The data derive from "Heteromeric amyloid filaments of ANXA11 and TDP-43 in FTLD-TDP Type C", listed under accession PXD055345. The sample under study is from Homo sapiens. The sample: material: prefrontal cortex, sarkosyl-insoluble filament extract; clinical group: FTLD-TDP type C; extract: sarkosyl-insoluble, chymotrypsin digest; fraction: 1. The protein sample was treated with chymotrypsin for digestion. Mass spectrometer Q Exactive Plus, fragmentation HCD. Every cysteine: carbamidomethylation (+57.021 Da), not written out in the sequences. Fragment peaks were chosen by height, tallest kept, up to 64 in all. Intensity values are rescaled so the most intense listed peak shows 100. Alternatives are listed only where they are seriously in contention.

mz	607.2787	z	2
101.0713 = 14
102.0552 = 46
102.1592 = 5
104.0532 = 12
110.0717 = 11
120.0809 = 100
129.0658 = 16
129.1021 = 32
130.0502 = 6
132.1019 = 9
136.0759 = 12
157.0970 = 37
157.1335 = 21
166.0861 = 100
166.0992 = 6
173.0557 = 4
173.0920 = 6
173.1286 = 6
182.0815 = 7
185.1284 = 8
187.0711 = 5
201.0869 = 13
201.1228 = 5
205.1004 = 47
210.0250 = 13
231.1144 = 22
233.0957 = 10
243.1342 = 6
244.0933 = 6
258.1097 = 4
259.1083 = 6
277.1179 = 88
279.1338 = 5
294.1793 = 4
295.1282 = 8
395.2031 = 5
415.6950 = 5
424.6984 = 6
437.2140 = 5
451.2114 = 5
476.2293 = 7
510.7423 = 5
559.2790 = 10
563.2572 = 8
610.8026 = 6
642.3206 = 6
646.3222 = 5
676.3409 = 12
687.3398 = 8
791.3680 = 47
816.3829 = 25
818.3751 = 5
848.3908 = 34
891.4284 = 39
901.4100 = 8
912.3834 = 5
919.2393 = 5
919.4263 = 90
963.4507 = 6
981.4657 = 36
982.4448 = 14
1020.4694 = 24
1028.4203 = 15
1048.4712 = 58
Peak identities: 101.0713 (int(GA-CO)) | 102.0552 (immonium E) | 104.0532 (immonium M) | 120.0809 (immonium F) | 129.0658 (int(GA)) | 166.0861 (y1) | 173.0557 (int(DG)) | 173.0920 (int(AE-CO)) | 173.1286 (int(SL-CO)) | 201.0869 (int(AE)) | 201.1228 (int(SL)) | 205.1004 (a2) | 233.0957 (b2) | 244.0933 (int(DGA)) | 258.1097 (int(GAE)) | 277.1179 (y2-H2O) | 295.1282 (y2) | 415.6950 (b8-H2O++) | 424.6984 (b8++) | 451.2114 (b9-H2O++) | 476.2293 (b4) | 563.2572 (b5) | 676.3409 (b6) | 791.3680 (b7) | 848.3908 (b8) | 891.4284 (a9) | 901.4100 (b9-H2O) | 919.4263 (b9) | 963.4507 (y9-H2O) | 981.4657 (y9) | 1020.4694 (a10) | 1048.4712 (b10)
Candidate: TMSRSLDGAEF
P(correct): 99%
PTMs: none | Formula: C50H80N14O19S | Mass error: -1.4 ppm | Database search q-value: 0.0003 | Protein match: Band 4.1-like protein 1 (EPB41L1, Q9H4G0) | Position in protein: 426-436 | Species: Homo sapiens | Observed mass: 1212.543 Da